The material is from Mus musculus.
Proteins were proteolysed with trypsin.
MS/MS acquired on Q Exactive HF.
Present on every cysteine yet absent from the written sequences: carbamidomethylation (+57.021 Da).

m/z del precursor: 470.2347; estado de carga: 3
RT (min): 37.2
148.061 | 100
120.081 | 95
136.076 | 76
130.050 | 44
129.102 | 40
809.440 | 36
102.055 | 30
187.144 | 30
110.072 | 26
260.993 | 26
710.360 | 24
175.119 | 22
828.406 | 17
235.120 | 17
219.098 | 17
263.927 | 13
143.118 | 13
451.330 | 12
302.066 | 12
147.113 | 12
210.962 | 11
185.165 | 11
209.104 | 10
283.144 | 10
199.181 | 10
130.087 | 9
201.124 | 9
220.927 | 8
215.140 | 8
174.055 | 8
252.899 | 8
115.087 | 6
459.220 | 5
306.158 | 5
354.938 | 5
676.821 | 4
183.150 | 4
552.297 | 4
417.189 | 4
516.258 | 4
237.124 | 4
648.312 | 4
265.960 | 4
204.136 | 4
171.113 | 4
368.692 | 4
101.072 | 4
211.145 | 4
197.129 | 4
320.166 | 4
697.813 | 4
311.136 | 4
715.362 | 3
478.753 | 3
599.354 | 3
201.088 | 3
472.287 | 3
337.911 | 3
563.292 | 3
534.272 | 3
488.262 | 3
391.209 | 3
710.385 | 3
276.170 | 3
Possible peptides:
1) FKEPHAVFYAAE [0.99]
Molecular formula: C68H93N15O18; Theoretical neutral mass: 1407.6823 Da; Bonds covered: 6 of 11; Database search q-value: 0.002; Protein match: Protein kinase C beta type (Prkcb, P68404); Position in protein: 438-449; Measured neutral mass: 1407.682 Da; Specificity: one end was not made by the enzyme
Annotated peaks: immonium E (102.055), immonium H (110.072), immonium F (120.081), y_1-H2O (130.050), immonium Y (136.076), int. AV-CO (143.118), y_1 (148.061), int. AV (171.113), y_2-H2O (201.088), int. HA (209.104), y_2 (219.098), int. PH (235.120), b_2 (276.170), int. PHA (306.158), b_5^2 (320.166), b_8^2 (478.753), b_6 (710.360)